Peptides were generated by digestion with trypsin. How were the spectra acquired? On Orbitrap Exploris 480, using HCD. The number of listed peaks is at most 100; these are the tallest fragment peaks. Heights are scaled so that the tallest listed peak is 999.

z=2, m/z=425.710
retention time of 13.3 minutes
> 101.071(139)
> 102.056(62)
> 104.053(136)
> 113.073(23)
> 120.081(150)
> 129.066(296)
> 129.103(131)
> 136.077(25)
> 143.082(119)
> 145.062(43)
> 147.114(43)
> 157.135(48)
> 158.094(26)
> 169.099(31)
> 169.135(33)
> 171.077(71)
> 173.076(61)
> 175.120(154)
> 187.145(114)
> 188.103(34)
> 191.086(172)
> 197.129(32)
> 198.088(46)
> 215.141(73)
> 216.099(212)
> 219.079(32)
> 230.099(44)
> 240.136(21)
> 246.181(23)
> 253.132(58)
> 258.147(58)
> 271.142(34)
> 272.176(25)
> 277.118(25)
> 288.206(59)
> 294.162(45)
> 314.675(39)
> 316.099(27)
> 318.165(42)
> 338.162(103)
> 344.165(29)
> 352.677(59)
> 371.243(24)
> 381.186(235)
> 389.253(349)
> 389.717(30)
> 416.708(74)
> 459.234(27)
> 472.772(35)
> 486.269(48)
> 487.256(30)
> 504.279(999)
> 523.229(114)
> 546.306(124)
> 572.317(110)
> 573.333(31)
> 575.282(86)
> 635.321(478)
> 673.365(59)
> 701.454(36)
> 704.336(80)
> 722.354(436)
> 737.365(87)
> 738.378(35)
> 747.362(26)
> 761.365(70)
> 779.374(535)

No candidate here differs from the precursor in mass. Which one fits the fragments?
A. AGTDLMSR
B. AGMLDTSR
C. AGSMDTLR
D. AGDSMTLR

Candidate C. The b and y ion matches total 4 for A, 4 for B, 10 for C and 6 for D.

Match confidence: 99%
Peak identities: y4 504.279, y7 779.374, y5 635.321, y6 722.354, y3 389.253, b2 129.066, y7-H2O++ 381.186, b3 216.099, internal SM-CO 191.086, y1 175.120, a2 101.071, Imm-M 104.053, internal TL-CO 187.145, y6-H2O 704.336, prec-H2O++ 416.708, internal TL 215.141, y7-H2O 761.365, y2 288.206, y6-H2O++ 352.677, y4-H2O 486.269, b3-H2O 198.088, internal GS 145.062, y5++ 318.165, a3 188.103, internal TL-H2O 197.129, internal SM 219.079, y4-NH3 487.256, y1-NH3 158.094, y3-H2O 371.243